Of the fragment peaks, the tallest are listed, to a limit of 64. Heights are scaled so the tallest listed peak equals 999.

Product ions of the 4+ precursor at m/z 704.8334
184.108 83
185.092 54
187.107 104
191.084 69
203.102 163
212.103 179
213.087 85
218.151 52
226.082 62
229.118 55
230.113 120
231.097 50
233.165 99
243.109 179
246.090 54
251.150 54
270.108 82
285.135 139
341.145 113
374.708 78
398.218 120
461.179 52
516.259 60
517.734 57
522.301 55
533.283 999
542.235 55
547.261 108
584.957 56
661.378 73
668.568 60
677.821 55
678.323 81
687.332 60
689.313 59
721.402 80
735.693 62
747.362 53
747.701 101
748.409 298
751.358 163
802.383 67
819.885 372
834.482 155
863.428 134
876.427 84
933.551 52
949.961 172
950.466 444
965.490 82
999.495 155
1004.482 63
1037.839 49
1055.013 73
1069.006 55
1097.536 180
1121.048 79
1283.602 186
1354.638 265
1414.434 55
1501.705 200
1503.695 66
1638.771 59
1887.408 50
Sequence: AGTESMNQVFIHFAGEFSDSKPNFR
Probability correct: 99%
Modified residues: none
Formula: C125H182N34O39S
Precursor mass error: +0.7 ppm
Matched intensity: 73%
Bond coverage: 15 of 24
From protein: ABC-type drug export system, ATP-binding protein (CT0184, Q8KFY6)
Taxon: Chlorobaculum tepidum
Observed mass: 2815.304 Da
Fragment matches: TE-CO internal 203.102; b(3)-H2O 212.103; TE-H2O internal 213.087; b(3) 230.113; TE internal 231.097; NQ internal 243.109; MN internal 246.090; IH internal 251.150; HF internal 285.135; b(4)-H2O 341.145; y(6) 2+ 374.708; FIH internal 398.218; SMNQ internal 461.179; y(4)-NH3 516.259; y(4) 533.283; y(5) 661.378; y(12) 2+ 677.821; y(12) 2+ iso1 678.323; y(19) 3+ 747.362; y(19) 3+ iso1 747.701; y(6) 748.409; y(13) 2+ 751.358; y(14) 2+ 819.885; y(7) 863.428; y(15) 2+ 876.427; y(16) 2+ 949.961; y(8) 950.466; y(17) 2+ 999.495; y(18)-NH3 2+ 1055.013; y(9) 1097.536; y(11) 1283.602; y(12) 1354.638; y(13) 1501.705; y(14) 1638.771

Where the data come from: Source species: Chlorobaculum tepidum TLS. The proteins were cleaved with trypsin. Fragmentation was carried out by HCD.